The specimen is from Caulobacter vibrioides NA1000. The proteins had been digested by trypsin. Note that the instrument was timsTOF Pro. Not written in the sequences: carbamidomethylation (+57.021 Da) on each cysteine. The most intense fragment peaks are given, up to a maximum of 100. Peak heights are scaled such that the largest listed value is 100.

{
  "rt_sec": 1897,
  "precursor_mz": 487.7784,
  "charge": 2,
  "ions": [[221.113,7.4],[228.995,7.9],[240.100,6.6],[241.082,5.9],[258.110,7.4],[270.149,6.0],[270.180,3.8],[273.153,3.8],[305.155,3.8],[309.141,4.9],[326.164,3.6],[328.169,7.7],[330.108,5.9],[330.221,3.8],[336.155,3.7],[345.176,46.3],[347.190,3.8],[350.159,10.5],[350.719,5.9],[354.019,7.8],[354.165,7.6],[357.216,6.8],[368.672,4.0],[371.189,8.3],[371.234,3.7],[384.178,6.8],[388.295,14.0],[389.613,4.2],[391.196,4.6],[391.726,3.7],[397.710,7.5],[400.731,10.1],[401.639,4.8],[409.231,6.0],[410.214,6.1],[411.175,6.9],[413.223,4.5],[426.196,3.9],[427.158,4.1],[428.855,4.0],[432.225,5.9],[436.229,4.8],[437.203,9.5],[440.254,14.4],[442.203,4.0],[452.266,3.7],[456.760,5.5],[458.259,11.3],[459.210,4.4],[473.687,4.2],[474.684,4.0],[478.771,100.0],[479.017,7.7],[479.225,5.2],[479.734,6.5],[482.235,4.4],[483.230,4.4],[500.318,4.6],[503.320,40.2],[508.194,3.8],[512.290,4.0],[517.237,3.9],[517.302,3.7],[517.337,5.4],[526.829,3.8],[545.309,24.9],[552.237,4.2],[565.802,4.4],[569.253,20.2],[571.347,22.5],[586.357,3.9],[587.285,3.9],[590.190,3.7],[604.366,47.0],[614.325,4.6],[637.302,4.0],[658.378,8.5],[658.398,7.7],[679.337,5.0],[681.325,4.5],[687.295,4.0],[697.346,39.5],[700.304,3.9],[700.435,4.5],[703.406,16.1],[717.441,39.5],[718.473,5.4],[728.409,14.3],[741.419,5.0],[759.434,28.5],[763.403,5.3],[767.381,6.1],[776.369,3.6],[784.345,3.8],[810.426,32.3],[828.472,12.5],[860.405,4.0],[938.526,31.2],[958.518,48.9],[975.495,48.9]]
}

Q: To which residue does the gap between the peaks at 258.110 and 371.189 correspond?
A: The separation is 113.079, consistent with leucine or isoleucine (L/I) at residue mass 113.084.

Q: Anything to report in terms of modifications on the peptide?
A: None to report.

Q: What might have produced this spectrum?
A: QELTDKIK
P(correct): 0.95
Close rivals: n/a

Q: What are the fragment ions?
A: 478.771 is prec-H2O 2+; 604.366 is y5; 345.176 is int. TDK; 503.320 is y4; 697.346 is b6-H2O; 717.441 is y6; 810.426 is b7-H2O; 569.253 is b5-H2O; 388.295 is y3; 828.472 is y7-H2O; 458.259 is int. LTDK; 371.189 is b3; 354.165 is b3-NH3; 258.110 is b2; 357.216 is int. DKI; 240.100 is b2-H2O; 241.082 is b2-NH3; 350.719 is y6-NH3 2+; 700.435 is y6-NH3; 459.210 is int. ELTD; 586.357 is y5-H2O